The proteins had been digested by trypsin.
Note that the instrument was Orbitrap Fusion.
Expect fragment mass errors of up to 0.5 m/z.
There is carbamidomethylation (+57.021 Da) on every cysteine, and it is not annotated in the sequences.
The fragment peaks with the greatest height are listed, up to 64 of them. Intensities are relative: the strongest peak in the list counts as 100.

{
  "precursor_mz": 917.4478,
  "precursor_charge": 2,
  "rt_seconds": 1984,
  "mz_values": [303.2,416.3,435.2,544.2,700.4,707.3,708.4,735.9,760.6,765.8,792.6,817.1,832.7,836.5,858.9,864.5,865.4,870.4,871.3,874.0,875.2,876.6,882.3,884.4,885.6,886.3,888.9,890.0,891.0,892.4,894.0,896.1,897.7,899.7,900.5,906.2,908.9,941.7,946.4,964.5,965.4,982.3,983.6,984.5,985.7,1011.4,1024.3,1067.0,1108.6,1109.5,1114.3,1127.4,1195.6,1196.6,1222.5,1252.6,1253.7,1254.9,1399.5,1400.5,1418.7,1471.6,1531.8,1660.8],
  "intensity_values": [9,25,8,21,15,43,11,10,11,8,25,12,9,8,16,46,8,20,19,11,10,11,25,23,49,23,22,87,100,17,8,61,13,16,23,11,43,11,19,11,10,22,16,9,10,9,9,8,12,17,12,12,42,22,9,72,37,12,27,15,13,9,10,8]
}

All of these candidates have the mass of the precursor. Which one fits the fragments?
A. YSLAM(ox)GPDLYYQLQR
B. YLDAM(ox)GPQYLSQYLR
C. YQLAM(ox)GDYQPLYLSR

Candidate A. Tally of matched b and y ions: 17 for A, 1 for B and 1 for C.

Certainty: 0.99
Explained peaks: 1252.6 y10; 908.9 parent-H2O 2+; 707.3 y5; 1195.6 y9; 1253.7 y10 13C; 1399.5 y11; 416.3 y3; 792.6 y13 2+; 1196.6 y9 13C; 544.2 y4; 870.4 y6; 946.4 b9-H2O; 1109.5 b10-H2O; 983.6 y7; 700.4 y11 2+; 1418.7 b12; 1127.4 b10; 708.4 y5 13C; 964.5 b9; 735.9 y12 2+; 1531.8 b13; 984.5 y7 13C; 303.2 y2; 435.2 b4